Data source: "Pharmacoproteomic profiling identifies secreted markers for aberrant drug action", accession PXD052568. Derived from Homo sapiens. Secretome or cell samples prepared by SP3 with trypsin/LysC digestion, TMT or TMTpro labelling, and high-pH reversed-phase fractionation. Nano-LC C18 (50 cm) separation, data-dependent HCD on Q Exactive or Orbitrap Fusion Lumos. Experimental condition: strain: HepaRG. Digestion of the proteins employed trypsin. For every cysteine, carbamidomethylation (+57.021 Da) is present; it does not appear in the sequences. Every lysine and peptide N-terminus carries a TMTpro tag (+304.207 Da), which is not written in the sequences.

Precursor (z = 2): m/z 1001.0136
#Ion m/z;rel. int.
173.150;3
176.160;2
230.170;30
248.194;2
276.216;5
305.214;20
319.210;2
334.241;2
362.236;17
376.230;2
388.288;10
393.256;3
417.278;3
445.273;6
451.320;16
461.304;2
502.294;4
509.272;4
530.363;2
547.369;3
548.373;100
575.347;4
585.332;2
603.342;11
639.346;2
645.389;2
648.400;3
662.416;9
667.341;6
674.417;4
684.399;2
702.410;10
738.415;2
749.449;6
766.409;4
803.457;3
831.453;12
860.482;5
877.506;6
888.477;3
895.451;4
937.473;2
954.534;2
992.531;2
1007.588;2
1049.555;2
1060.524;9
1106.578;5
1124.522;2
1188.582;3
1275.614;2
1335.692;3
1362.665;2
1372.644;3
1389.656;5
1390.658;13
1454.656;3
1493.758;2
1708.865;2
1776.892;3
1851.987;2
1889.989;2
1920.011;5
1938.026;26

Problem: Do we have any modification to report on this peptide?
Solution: Yes, it is modified: oxidation on M2.

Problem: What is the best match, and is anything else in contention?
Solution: GM[Oxidation]GTVEGGDQSNPK
Confidence: 0.99

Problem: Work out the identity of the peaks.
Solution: 451.32 y1, 548.37 y2, 662.42 y3, 749.45 y4, 877.51 y5, 992.53 y6, 1049.56 y7, 1106.58 y8, 362.24 b1, 509.27 b2, 667.34 b4, 766.41 b5, 895.45 b6, 1124.52 b9, 530.36 y2-H2O, 645.39 y3-NH3, 860.48 y5-NH3, 445.27 b2-CH4SO, 502.29 b3-CH4SO, 603.34 b4-CH4SO, 702.41 b5-CH4SO, 831.45 b6-CH4SO, 888.48 b7-CH4SO, 1060.52 b9-CH4SO, 1188.58 b10-CH4SO, 1275.61 b11-CH4SO, 1389.66 b12-CH4SO, 334.24 a1, 639.35 a4, 738.42 a5, 305.21 tag ion